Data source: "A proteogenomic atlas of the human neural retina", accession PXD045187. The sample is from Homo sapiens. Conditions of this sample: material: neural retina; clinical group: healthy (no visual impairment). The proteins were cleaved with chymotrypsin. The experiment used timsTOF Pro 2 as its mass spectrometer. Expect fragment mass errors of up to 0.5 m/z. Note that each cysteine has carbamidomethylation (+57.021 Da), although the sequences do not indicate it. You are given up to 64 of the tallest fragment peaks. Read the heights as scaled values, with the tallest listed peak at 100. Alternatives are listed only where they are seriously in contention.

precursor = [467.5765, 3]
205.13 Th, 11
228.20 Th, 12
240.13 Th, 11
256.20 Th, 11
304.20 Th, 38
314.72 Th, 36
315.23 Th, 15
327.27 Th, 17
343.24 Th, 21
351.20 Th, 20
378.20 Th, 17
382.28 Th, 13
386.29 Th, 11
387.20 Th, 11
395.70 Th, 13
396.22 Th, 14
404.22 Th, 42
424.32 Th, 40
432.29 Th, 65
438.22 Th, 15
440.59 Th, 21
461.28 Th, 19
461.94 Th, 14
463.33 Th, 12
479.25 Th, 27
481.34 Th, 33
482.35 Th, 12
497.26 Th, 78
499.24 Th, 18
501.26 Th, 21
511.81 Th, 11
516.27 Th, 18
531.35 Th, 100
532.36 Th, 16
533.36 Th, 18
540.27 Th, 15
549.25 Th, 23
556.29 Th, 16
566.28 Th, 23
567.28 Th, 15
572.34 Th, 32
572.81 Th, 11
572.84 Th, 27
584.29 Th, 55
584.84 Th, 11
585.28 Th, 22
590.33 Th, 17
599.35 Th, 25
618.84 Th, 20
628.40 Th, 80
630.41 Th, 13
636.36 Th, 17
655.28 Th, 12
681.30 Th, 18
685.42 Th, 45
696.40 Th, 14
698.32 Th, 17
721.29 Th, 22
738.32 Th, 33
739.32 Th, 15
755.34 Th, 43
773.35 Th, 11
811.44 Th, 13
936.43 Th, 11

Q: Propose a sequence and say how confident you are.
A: EQKESNGPVKVW
Certainty: secure

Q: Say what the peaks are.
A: y_1 205.13, b_2-H2O 240.13, y_2 304.20, y_5 2+ 314.72, y_6 2+ 343.24, b_3 386.29, y_3 432.29, parent-H2O 3+ 461.94, b_4-H2O 497.26, y_4 531.35, y_4 13C 532.36, b_10 2+ 549.25, y_10 2+ 572.34, b_5-H2O 584.29, y_5 628.40, y_11 2+ 636.36, y_6 685.42, b_6-H2O 698.32, b_7-H2O 755.34, b_7 773.35

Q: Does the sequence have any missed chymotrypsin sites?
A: Zero.

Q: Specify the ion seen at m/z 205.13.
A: m/z 205.13 represents y_1, namely the last residue (W), charge 1+.